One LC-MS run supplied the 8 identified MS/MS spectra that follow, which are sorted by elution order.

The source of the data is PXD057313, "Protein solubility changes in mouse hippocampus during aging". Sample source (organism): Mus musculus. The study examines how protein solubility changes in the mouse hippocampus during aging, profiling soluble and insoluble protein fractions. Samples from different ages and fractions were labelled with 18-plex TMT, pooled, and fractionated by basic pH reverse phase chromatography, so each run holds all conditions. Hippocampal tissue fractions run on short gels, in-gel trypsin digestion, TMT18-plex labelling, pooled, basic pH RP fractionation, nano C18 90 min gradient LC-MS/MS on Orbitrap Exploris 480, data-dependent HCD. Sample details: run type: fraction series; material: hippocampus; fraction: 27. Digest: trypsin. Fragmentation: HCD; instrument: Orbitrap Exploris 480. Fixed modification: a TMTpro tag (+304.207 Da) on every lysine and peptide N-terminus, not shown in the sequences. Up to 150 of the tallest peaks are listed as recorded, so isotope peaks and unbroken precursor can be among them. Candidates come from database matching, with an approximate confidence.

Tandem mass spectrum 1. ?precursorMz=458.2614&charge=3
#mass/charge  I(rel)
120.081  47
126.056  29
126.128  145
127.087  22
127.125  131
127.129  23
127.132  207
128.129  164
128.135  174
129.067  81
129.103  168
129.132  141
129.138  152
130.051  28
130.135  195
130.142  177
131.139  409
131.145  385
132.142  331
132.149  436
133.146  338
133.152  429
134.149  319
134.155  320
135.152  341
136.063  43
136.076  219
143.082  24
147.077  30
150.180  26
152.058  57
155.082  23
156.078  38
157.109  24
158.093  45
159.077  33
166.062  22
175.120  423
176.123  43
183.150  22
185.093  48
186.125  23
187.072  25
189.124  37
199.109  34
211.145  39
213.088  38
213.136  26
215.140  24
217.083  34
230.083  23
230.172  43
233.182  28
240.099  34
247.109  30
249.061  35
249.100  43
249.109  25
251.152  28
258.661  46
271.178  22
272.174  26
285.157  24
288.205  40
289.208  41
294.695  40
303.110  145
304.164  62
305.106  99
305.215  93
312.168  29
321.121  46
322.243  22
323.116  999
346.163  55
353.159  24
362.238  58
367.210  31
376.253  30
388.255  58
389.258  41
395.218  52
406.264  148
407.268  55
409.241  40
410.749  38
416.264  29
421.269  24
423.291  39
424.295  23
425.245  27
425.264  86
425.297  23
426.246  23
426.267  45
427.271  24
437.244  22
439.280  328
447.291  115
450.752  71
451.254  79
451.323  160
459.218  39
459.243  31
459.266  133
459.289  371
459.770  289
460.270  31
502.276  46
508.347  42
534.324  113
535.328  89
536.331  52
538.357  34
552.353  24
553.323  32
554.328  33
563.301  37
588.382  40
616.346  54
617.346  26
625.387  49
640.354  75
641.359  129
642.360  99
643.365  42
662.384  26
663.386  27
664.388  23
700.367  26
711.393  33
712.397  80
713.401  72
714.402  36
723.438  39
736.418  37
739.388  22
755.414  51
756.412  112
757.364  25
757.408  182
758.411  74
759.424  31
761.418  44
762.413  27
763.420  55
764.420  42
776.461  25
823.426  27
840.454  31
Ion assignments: 175.120 (y1 +R); 288.205 (y2 +I); 425.264 (y3 +H); 213.136 (y3++); 553.323 (y4 +Q); 640.354 (y5 +S); 711.393 (y6 +A); 406.264 (b1 +T); 534.324 (b2 +Q); 662.384 (b3 +Q); 157.109 (y1-H2O); 158.093 (y1-NH3); 271.178 (y2-NH3); 312.168 (y5-NH3++); 305.215 (cleaved tag); 126.128 (reporter ion); 127.125 (reporter ion); 127.129 (reporter ion); 127.132 (reporter ion); 128.129 (reporter ion); 128.135 (reporter ion); 129.132 (reporter ion); 129.138 (reporter ion); 130.135 (reporter ion); 130.142 (reporter ion); 131.139 (reporter ion); 131.145 (reporter ion); 132.142 (reporter ion); 132.149 (reporter ion); 133.146 (reporter ion); 133.152 (reporter ion); 134.149 (reporter ion); 134.155 (reporter ion); 135.152 (reporter ion); 176.123 (y1 M+1); 407.268 (b1 M+1); 426.267 (y3 M+1); 427.271 (y3 M+2)
Potential peptides:
- TQQASQHIR (secure)
Molecular formula: C51[13C]7H98N18[15N]2O18 | Share of listed intensity explained: 46% | Cleavages seen: 8 of 8 | Protein's organism: Mus musculus | Precursor neutral mass: 1371.762 Da | Order not fixed by the main ion series: none

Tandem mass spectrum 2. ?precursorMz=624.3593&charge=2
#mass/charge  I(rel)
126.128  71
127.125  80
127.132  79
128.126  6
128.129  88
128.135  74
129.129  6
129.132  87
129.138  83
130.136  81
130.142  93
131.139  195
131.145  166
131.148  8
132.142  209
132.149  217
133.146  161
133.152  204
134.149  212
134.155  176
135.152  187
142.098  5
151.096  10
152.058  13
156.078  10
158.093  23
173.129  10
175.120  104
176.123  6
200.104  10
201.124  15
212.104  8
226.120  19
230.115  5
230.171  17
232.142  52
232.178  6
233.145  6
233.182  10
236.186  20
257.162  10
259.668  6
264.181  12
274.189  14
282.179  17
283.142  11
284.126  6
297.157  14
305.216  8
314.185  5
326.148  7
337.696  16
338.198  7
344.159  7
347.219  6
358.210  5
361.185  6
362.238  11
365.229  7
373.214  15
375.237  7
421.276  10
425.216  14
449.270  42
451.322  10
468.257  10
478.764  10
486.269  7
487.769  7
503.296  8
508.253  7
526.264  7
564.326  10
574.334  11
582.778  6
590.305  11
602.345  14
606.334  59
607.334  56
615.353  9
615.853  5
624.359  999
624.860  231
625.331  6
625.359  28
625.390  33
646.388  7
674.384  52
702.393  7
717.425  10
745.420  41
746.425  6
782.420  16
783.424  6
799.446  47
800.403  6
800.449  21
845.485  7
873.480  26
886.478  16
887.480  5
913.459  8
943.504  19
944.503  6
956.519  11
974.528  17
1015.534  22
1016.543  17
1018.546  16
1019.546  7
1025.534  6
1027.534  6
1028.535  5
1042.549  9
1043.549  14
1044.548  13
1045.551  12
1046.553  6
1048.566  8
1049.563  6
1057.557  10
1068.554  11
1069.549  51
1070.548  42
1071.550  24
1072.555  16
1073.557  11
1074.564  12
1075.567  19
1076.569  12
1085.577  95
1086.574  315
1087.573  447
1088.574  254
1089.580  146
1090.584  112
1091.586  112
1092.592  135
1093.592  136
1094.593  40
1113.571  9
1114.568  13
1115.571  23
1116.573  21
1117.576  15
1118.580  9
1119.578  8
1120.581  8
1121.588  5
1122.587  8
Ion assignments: 175.120 (y1 +R); 274.189 (y2 +V); 375.237 (y3 +T); 503.296 (y4 +Q); 574.334 (y5 +A); 702.393 (y6 +Q); 799.446 (y7 +P); 886.478 (y8 +S); 362.238 (b1 +G); 449.270 (b2 +S); 674.384 (b4 +PQ); 745.420 (b5 +A); 873.480 (b6 +Q); 974.528 (b7 +T); 158.093 (y1-NH3); 257.162 (y2-NH3); 358.210 (y3-NH3); 486.269 (y4-NH3); 782.420 (y7-NH3); 956.519 (b7-H2O); 421.276 (a2); 646.388 (a4); 717.425 (a5); 845.485 (a6); 615.353 (precursor-H2O++); 624.359 (precursor++); 305.216 (cleaved tag); 126.128 (reporter ion); 127.125 (reporter ion); 127.132 (reporter ion); 128.126 (reporter ion); 128.129 (reporter ion); 128.135 (reporter ion); 129.129 (reporter ion); 129.132 (reporter ion); 129.138 (reporter ion); 130.136 (reporter ion); 130.142 (reporter ion); 131.139 (reporter ion); 131.145 (reporter ion); 131.148 (reporter ion); 132.142 (reporter ion); 132.149 (reporter ion); 133.146 (reporter ion); 133.152 (reporter ion); 134.149 (reporter ion); 134.155 (reporter ion); 135.152 (reporter ion); 176.123 (y1 M+1); 615.853 (precursor-H2O++ M+1); 624.860 (precursor++ M+1); 625.359 (precursor++ M+2); 746.425 (b5 M+1); 783.424 (y7-NH3 M+1); 800.449 (y7 M+1); 887.480 (y8 M+1)
Potential peptides:
- GSPQAQTVR (secure)
Molecular formula: C46[13C]7H91N15[15N]2O17 | Share of listed intensity explained: 60% | Cleavages seen: 8 of 8 | Protein's organism: Mus musculus | Precursor neutral mass: 1246.704 Da | Order not fixed by the main ion series: none

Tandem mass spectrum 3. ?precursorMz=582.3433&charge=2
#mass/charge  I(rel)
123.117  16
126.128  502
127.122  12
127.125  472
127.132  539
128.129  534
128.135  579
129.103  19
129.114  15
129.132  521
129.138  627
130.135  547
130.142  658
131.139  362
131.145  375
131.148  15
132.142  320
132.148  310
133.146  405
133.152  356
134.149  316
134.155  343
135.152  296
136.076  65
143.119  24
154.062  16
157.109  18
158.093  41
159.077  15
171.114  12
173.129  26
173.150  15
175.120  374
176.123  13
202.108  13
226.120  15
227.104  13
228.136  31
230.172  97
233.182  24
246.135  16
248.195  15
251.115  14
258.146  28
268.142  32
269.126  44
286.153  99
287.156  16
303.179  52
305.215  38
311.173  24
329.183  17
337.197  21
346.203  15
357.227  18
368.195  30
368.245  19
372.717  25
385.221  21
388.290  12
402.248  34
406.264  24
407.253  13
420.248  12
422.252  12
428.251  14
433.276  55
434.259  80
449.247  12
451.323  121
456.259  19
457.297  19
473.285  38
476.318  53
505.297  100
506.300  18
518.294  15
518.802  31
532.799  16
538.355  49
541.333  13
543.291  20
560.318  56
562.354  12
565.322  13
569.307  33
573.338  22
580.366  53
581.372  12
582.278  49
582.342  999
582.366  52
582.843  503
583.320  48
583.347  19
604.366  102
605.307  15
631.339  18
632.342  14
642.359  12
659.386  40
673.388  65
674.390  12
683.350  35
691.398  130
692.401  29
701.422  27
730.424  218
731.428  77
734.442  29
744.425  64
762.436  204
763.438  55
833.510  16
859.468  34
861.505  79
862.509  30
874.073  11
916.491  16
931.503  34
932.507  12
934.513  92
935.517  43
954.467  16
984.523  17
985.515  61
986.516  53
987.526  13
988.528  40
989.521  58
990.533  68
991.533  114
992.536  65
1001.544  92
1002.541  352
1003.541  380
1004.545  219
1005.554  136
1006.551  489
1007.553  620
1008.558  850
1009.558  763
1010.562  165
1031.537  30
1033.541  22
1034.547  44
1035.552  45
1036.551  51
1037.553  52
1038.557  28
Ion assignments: 175.120 (y1 +R); 303.179 (y2 +Q); 402.248 (y3 +V); 473.285 (y4 +A); 560.318 (y5 +S); 659.386 (y6 +V); 730.424 (y7 +A); 434.259 (b1 +E); 505.297 (b2 +A); 604.366 (b3 +V); 691.398 (b4 +S); 762.436 (b5 +A); 861.505 (b6 +V); 157.109 (y1-H2O); 158.093 (y1-NH3); 286.153 (y2-NH3); 385.221 (y3-NH3); 456.259 (y4-NH3); 543.291 (y5-NH3); 642.359 (y6-NH3); 673.388 (b4-H2O); 744.425 (b5-H2O); 406.264 (a1); 734.442 (a5); 833.510 (a6); 573.338 (precursor-H2O++); 582.342 (precursor++); 258.146 (internal-AVS); 329.183 (internal-AVSA); 129.114 (Imm-R); 305.215 (cleaved tag); 126.128 (reporter ion); 127.122 (reporter ion); 127.125 (reporter ion); 127.132 (reporter ion); 128.129 (reporter ion); 128.135 (reporter ion); 129.132 (reporter ion); 129.138 (reporter ion); 130.135 (reporter ion); 130.142 (reporter ion); 131.139 (reporter ion); 131.145 (reporter ion); 131.148 (reporter ion); 132.142 (reporter ion); 132.148 (reporter ion); 133.146 (reporter ion); 133.152 (reporter ion); 134.149 (reporter ion); 134.155 (reporter ion); 135.152 (reporter ion); 176.123 (y1 M+1); 287.156 (y2-NH3 M+1); 506.300 (b2 M+1); 582.843 (precursor++ M+1); 583.347 (precursor++ M+2); 674.390 (b4-H2O M+1); 692.401 (b4 M+1); 731.428 (y7 M+1); 763.438 (b5 M+1); 862.509 (b6 M+1)
Potential peptides:
- EAVSAVQR (secure)
Molecular formula: C43[13C]7H87N13[15N]2O16 | Share of listed intensity explained: 64% | Cleavages seen: 7 of 7 | Protein's organism: Mus musculus | Precursor neutral mass: 1162.672 Da | Order not fixed by the main ion series: none

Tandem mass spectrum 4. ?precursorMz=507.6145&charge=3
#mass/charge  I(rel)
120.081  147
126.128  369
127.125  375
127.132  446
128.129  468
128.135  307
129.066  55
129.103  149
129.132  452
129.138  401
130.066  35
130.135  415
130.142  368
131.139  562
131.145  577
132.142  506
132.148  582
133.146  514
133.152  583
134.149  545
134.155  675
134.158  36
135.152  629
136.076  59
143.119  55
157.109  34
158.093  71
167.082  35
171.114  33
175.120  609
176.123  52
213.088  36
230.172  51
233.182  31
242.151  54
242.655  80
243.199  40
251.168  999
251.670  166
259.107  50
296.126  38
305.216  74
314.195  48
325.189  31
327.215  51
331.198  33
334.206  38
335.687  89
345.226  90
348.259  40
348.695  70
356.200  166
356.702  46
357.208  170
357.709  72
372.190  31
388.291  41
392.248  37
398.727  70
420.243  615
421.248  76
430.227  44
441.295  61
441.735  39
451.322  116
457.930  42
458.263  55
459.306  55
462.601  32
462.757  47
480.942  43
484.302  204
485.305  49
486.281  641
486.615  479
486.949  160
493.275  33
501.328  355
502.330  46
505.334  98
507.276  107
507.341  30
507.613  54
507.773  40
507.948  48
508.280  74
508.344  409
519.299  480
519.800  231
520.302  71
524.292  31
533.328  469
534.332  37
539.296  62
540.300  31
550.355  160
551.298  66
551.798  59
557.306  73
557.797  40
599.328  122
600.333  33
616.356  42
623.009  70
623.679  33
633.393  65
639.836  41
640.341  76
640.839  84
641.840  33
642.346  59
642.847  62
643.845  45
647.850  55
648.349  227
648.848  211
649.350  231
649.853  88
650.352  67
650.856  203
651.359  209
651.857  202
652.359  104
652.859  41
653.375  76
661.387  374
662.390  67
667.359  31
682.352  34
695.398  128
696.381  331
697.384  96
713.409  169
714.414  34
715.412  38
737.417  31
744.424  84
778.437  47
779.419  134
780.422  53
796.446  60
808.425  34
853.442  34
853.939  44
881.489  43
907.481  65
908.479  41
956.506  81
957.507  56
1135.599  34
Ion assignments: 175.120 (y1 +R); 501.328 (y4 +GIR); 251.168 (y4++); 616.356 (y5 +D); 713.409 (y6 +P); 357.208 (y6++); 551.298 (y9++ +IQM(ox)); 420.243 (b1 +D); 533.328 (b2 +I); 661.387 (b3 +Q); 808.425 (b4 +M(ox)); 157.109 (y1-H2O); 158.093 (y1-NH3); 314.195 (y2-NH3); 484.302 (y4-NH3); 242.655 (y4-NH3++); 599.328 (y5-NH3); 695.398 (y6-H2O); 696.381 (y6-NH3); 348.695 (y6-NH3++); 796.446 (y7-CH4SO); 519.299 (y9-CH4SO++); 744.424 (b4-CH4SO); 956.506 (b6-CH4SO); 392.248 (a1); 505.334 (a2); 633.393 (a3); 486.281 (precursor-CH4SO+++); 507.613 (precursor+++); 143.119 (internal-GI-CO); 171.114 (internal-GI); 213.088 (internal-PD); 242.151 (internal-IQ); 327.215 (internal-GIR); 539.296 (internal-PDGIR); 305.216 (cleaved tag); 126.128 (reporter ion); 127.125 (reporter ion); 127.132 (reporter ion); 128.129 (reporter ion); 128.135 (reporter ion); 129.132 (reporter ion); 129.138 (reporter ion); 130.135 (reporter ion); 130.142 (reporter ion); 131.139 (reporter ion); 131.145 (reporter ion); 132.142 (reporter ion); 132.148 (reporter ion); 133.146 (reporter ion); 133.152 (reporter ion); 134.149 (reporter ion); 134.155 (reporter ion); 134.158 (reporter ion); 135.152 (reporter ion); 176.123 (y1 M+1); 251.670 (y4++ M+1); 357.709 (y6++ M+1); 421.248 (b1 M+1); 485.305 (y4-NH3 M+1); 486.615 (precursor-CH4SO+++ M+1); 486.949 (precursor-CH4SO+++ M+2); 502.330 (y4 M+1); 507.948 (precursor+++ M+1); 508.280 (precursor+++ M+2); 519.800 (y9-CH4SO++ M+1); 520.302 (y9-CH4SO++ M+2); 534.332 (b2 M+1); 540.300 (internal-PDGIR M+1); 551.798 (y9++ M+1); 600.333 (y5-NH3 M+1); 662.390 (b3 M+1); 697.384 (y6-NH3 M+1); 714.414 (y6 M+1); 957.507 (b6-CH4SO M+1)
Potential peptides:
- DIQM(ox)PDGIRR (secure)
Molecular formula: C57[13C]7H110N18[15N]2O20S | Share of listed intensity explained: 76% | Cleavages seen: 7 of 9 | Protein's organism: Mus musculus | Precursor neutral mass: 1519.822 Da | Order not fixed by the main ion series: G7-R9

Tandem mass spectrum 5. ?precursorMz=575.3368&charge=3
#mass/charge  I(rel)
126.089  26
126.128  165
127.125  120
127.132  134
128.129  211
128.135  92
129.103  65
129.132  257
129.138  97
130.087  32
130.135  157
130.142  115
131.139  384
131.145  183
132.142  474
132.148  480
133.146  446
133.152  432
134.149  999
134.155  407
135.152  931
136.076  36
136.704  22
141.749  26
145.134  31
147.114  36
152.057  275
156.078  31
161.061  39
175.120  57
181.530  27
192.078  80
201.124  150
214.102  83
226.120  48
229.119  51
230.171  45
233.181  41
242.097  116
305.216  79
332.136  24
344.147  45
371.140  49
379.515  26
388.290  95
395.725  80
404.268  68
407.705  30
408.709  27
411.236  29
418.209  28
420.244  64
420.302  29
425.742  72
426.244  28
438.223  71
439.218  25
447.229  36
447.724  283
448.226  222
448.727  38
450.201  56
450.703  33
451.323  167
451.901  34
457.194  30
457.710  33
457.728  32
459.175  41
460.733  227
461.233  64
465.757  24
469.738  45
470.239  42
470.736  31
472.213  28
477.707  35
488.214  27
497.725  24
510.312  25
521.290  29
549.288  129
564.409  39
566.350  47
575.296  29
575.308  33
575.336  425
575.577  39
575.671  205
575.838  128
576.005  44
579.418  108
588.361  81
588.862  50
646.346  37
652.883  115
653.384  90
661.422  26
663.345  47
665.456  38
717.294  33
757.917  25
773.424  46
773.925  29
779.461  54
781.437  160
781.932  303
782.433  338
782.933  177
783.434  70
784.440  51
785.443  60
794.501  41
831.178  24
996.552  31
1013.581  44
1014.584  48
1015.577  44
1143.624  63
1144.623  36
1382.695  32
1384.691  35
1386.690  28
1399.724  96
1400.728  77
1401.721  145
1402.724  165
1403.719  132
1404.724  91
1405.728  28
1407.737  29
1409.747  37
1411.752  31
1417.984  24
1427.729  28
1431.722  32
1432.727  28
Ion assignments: 451.323 (y1 +K); 564.409 (y2 +L); 665.456 (y3 +T); 794.501 (y4 +E); 588.361 (y7++ +PQR); 652.883 (y8++ +E); 420.244 (b1 +D); 549.288 (b2 +E); 646.346 (b3 +P); 465.757 (b5++ +QR); 521.290 (a2); 575.336 (precursor+++); 305.216 (cleaved tag); 126.128 (reporter ion); 127.125 (reporter ion); 127.132 (reporter ion); 128.129 (reporter ion); 128.135 (reporter ion); 129.132 (reporter ion); 129.138 (reporter ion); 130.135 (reporter ion); 130.142 (reporter ion); 131.139 (reporter ion); 131.145 (reporter ion); 132.142 (reporter ion); 132.148 (reporter ion); 133.146 (reporter ion); 133.152 (reporter ion); 134.149 (reporter ion); 134.155 (reporter ion); 135.152 (reporter ion); 575.671 (precursor+++ M+1); 576.005 (precursor+++ M+2); 588.862 (y7++ M+1); 653.384 (y8++ M+1)
Potential peptides:
- DEPQRETLK (probable)
Molecular formula: C62[13C]14H128N16[15N]4O24 | Share of listed intensity explained: 54% | Cleavages seen: 7 of 8 | Protein's organism: Mus musculus | Precursor neutral mass: 1722.989 Da | Order not fixed by the main ion series: Q4-R5

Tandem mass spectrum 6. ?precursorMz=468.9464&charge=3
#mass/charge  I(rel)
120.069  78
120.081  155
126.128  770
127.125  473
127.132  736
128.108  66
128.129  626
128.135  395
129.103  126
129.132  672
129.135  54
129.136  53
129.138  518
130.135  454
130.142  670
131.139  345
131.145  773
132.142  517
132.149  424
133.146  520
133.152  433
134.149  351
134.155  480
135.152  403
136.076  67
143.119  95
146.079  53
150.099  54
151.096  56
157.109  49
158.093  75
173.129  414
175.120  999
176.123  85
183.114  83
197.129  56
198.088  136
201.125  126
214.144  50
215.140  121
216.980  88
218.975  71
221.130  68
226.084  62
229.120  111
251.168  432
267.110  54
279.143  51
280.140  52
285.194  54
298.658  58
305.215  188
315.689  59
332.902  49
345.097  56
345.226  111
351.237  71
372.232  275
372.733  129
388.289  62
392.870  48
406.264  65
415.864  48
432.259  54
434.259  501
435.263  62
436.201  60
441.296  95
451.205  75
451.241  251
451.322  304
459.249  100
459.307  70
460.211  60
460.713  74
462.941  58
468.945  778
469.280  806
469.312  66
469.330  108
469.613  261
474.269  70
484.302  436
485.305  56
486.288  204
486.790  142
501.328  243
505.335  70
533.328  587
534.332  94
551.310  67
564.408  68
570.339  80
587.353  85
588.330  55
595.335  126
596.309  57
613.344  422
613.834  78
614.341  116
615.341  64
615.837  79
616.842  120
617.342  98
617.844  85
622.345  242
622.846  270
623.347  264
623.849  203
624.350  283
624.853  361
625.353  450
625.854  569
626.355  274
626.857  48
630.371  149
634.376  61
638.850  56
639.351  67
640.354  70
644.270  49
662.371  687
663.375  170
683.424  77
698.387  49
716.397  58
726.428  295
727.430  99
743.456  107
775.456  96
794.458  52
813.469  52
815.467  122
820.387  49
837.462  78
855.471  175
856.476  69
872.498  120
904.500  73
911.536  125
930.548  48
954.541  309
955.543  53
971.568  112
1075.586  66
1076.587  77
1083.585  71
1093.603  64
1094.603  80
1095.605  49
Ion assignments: 175.120 (y1 +R); 501.328 (y4 +GIR); 251.168 (y4++); 630.371 (y5 +E); 315.689 (y5++); 743.456 (y6 +L); 372.232 (y6++); 872.498 (y7 +E); 971.568 (y8 +V); 486.288 (y8++); 434.259 (b1 +E); 533.328 (b2 +V); 662.371 (b3 +E); 775.456 (b4 +L); 904.500 (b5 +E); 157.109 (y1-H2O); 158.093 (y1-NH3); 214.144 (y3-NH3++); 484.302 (y4-NH3); 613.344 (y5-NH3); 726.428 (y6-NH3); 855.471 (y7-NH3); 954.541 (y8-NH3); 406.264 (a1); 505.335 (a2); 634.376 (a3); 462.941 (precursor-H2O+++); 468.945 (precursor+++); 201.125 (internal-VE-CO); 229.120 (internal-VE); 305.215 (cleaved tag); 126.128 (reporter ion); 127.125 (reporter ion); 127.132 (reporter ion); 128.129 (reporter ion); 128.135 (reporter ion); 129.132 (reporter ion); 129.135 (reporter ion); 129.136 (reporter ion); 129.138 (reporter ion); 130.135 (reporter ion); 130.142 (reporter ion); 131.139 (reporter ion); 131.145 (reporter ion); 132.142 (reporter ion); 132.149 (reporter ion); 133.146 (reporter ion); 133.152 (reporter ion); 134.149 (reporter ion); 134.155 (reporter ion); 135.152 (reporter ion); 176.123 (y1 M+1); 372.733 (y6++ M+1); 435.263 (b1 M+1); 469.280 (precursor+++ M+1); 469.613 (precursor+++ M+2); 485.305 (y4-NH3 M+1); 486.790 (y8++ M+1); 534.332 (b2 M+1); 663.375 (b3 M+1); 727.430 (y6-NH3 M+1); 856.476 (y7-NH3 M+1); 955.543 (y8-NH3 M+1)
Potential peptides:
- EVELEGIRR (secure)
Molecular formula: C54[13C]7H106N16[15N]2O19 | Share of listed intensity explained: 67% | Cleavages seen: 6 of 8 | Protein's organism: Mus musculus | Precursor neutral mass: 1403.817 Da | Order not fixed by the main ion series: G6-R8

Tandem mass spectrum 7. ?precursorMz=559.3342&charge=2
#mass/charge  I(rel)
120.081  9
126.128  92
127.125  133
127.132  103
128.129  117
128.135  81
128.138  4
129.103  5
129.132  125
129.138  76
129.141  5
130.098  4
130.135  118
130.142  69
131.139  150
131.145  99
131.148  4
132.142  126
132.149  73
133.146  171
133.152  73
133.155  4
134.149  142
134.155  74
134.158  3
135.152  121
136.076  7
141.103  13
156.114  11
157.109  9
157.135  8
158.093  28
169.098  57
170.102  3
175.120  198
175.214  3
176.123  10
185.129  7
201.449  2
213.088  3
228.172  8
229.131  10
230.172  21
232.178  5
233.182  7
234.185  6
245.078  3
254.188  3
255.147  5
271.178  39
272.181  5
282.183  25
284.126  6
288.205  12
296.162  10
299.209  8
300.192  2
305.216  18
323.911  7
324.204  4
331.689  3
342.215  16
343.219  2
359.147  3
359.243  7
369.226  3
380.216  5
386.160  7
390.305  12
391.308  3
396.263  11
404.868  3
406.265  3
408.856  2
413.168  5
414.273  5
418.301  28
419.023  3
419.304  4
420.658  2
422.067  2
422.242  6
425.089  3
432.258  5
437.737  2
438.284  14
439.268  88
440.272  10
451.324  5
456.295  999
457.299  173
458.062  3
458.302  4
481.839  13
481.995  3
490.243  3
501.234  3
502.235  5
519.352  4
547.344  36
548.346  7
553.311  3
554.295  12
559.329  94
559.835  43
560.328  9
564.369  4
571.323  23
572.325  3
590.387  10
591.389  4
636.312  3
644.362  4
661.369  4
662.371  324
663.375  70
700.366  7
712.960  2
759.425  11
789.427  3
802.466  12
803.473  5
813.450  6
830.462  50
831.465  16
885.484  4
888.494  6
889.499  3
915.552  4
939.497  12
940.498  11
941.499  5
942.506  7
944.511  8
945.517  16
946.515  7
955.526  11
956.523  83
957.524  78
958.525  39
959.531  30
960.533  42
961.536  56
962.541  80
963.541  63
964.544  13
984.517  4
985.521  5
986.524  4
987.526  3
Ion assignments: 175.120 (y1 +R); 288.205 (y2 +I); 359.243 (y3 +A); 456.295 (y4 +P); 571.323 (y5 +D); 700.366 (y6 +E); 418.301 (b1 +L); 547.344 (b2 +E); 662.371 (b3 +D); 759.425 (b4 +P); 830.462 (b5 +A); 157.109 (y1-H2O); 158.093 (y1-NH3); 271.178 (y2-NH3); 342.215 (y3-NH3); 438.284 (y4-H2O); 439.268 (y4-NH3); 553.311 (y5-H2O); 554.295 (y5-NH3); 644.362 (b3-H2O); 390.305 (a1); 519.352 (a2); 802.466 (a5); 141.103 (internal-PA-CO); 157.135 (internal-AI-CO); 169.098 (internal-PA); 185.129 (internal-AI); 213.088 (internal-DP); 245.078 (internal-ED); 282.183 (internal-PAI); 284.126 (internal-DPA); 413.168 (internal-EDPA); 305.216 (cleaved tag); 126.128 (reporter ion); 127.125 (reporter ion); 127.132 (reporter ion); 128.129 (reporter ion); 128.135 (reporter ion); 128.138 (reporter ion); 129.132 (reporter ion); 129.138 (reporter ion); 129.141 (reporter ion); 130.135 (reporter ion); 130.142 (reporter ion); 131.139 (reporter ion); 131.145 (reporter ion); 131.148 (reporter ion); 132.142 (reporter ion); 132.149 (reporter ion); 133.146 (reporter ion); 133.152 (reporter ion); 133.155 (reporter ion); 134.149 (reporter ion); 134.155 (reporter ion); 134.158 (reporter ion); 135.152 (reporter ion); 170.102 (internal-PA M+1); 176.123 (y1 M+1); 272.181 (y2-NH3 M+1); 343.219 (y3-NH3 M+1); 391.308 (a1 M+1); 419.304 (b1 M+1); 440.272 (y4-NH3 M+1); 457.299 (y4 M+1); 458.302 (y4 M+2); 548.346 (b2 M+1); 572.325 (y5 M+1); 663.375 (b3 M+1); 803.473 (a5 M+1); 831.465 (b5 M+1)
Potential peptides:
- LEDPAIR (probable)
- LEDPALR (outside chance)
The sequence fits with Ile and with Leu.
Molecular formula: C43[13C]7H85N11[15N]2O15 | Share of listed intensity explained: 81% | Cleavages seen: 6 of 6 | Precursor neutral mass: 1116.654 Da | Order not fixed by the main ion series: none

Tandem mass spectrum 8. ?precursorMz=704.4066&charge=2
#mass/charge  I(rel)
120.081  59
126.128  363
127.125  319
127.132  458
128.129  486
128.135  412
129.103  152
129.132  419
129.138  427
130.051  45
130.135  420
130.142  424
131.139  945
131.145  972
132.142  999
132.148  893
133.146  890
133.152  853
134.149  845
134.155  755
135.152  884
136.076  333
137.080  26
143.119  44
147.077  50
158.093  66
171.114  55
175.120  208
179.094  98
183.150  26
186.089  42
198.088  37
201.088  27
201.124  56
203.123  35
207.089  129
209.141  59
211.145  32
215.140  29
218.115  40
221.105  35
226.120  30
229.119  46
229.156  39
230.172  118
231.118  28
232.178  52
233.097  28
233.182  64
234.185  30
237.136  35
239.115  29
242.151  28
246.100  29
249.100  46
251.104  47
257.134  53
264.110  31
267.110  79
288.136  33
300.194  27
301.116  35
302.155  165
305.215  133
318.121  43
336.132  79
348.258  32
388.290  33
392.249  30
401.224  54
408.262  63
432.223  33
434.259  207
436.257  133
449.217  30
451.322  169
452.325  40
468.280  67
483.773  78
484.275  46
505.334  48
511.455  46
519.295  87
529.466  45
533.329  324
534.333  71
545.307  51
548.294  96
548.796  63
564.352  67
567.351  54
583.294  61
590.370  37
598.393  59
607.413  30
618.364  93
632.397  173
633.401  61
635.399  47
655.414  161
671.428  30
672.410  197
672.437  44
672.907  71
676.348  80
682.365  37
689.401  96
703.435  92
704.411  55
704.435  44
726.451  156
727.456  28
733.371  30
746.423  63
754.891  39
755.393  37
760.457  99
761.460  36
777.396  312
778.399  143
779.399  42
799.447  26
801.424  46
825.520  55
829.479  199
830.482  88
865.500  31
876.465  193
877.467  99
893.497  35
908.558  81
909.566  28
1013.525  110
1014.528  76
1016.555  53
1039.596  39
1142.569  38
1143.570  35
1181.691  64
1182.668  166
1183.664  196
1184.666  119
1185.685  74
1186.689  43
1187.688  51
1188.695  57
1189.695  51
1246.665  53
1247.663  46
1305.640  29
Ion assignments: 451.322 (y1 +K); 598.393 (y2 +F); 655.414 (y3 +G); 726.451 (y4 +A); 825.520 (y5 +V); 436.257 (b1 +M); 583.294 (b2 +M(ox)); 682.365 (b3 +V); 908.558 (y6-CH4SO); 519.295 (b2-CH4SO); 618.364 (b3-CH4SO); 689.401 (b4-CH4SO); 746.423 (b5-CH4SO); 893.497 (b6-CH4SO); 408.262 (a1); 672.410 (precursor-CH4SO++); 704.411 (precursor++); 120.081 (Imm-F); 305.215 (cleaved tag); 126.128 (reporter ion); 127.125 (reporter ion); 127.132 (reporter ion); 128.129 (reporter ion); 128.135 (reporter ion); 129.132 (reporter ion); 129.138 (reporter ion); 130.135 (reporter ion); 130.142 (reporter ion); 131.139 (reporter ion); 131.145 (reporter ion); 132.142 (reporter ion); 132.148 (reporter ion); 133.146 (reporter ion); 133.152 (reporter ion); 134.149 (reporter ion); 134.155 (reporter ion); 135.152 (reporter ion); 452.325 (y1 M+1); 672.907 (precursor-CH4SO++ M+1); 727.456 (y4 M+1); 909.566 (y6-CH4SO M+1)
Potential peptides:
- MM(ox)VAGFK (probable)
Molecular formula: C51[13C]14H108N10[15N]4O15S2 | Share of listed intensity explained: 64% | Cleavages seen: 6 of 6 | Protein's organism: Mus musculus | Precursor neutral mass: 1406.799 Da | Order not fixed by the main ion series: none